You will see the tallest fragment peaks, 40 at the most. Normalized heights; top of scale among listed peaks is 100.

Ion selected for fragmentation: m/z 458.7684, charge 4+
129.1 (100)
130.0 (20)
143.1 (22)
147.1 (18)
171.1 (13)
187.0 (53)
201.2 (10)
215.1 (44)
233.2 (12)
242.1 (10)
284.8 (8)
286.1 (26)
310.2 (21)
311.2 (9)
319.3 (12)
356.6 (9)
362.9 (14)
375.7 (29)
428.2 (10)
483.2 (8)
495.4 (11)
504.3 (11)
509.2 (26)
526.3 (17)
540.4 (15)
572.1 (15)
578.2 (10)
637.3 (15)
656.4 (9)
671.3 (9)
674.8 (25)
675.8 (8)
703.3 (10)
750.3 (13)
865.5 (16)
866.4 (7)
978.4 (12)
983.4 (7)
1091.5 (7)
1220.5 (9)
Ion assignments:
| m/z | ion |
|---|---|
| 129.1 | y_1-H2O |
| 187.0 | a_2 |
| 215.1 | b_2 |
| 375.7 | y_6^2 |
| 286.1 | a_3 |
| 509.2 | y_4 |
| 674.8 | y_11^2 |
| 310.2 | y_2 |
| 147.1 | y_1 |
| 865.5 | y_7 |
| 637.3 | y_5 |
| 750.3 | y_6 |
| 319.3 | y_5^2 |
| 978.4 | y_8 |
| 428.2 | b_8^2 |
| 1220.5 | y_10 |
| 483.2 | y_12^3 |
| 1091.5 | y_9 |
| 866.4 | y_7 M+1 |
Call: VDVAVKELLDLKAQYK, 99%
Calculated mass: 1831.0455 Da
Mass error: -0.5 ppm
Explained intensity: 65%
Protein: Bifunctional glutamate/proline--tRNA ligase (eprs1.L, A0A8J1KP01)
Position in protein: 1201-1216
Observed mass: 1831.044 Da

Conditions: Sample from Xenopus laevis. Sample details: material: egg extract; extract: biotinylated H3.3 N-terminal tail peptide pull-down, streptavidin beads. The peptides come from proteins digested with trypsin. Setup: Orbitrap Fusion, HCD. The fragment scans are low resolution (about ±0.5 m/z).